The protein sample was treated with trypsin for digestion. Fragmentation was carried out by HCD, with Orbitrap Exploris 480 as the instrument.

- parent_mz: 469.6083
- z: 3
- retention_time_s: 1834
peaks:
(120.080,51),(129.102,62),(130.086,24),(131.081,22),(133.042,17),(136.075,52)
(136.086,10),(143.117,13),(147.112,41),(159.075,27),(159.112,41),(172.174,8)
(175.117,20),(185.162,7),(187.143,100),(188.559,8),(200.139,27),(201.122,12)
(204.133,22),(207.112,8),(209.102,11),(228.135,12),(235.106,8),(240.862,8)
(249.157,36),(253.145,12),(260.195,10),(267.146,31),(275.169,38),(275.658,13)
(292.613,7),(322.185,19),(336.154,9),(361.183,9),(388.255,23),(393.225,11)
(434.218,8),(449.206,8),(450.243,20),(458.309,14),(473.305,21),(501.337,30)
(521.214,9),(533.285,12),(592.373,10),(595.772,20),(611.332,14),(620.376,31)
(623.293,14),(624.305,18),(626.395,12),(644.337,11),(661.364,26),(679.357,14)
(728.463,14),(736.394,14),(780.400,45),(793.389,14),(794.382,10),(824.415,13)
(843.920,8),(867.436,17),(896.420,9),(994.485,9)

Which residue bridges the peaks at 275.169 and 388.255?
Spacing 113.086 -> leucine or isoleucine (L/I), residue mass 113.084.

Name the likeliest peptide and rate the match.
HAIAGTQNILIAGK
Assignment confidence: 99%
Alternatives: n/a

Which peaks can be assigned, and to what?
y1-H2O at 129.102, y1 at 147.112, y3 at 275.169, b6-H2O^2 at 267.146, y5 at 501.337, y1-NH3 at 130.086, y4 at 388.255, y2 at 204.133, b5 at 450.243, b3 at 322.185, y7 at 728.463, b8 at 793.389, b7 at 679.357, b6-H2O at 533.285, b4 at 393.225, b2 at 209.102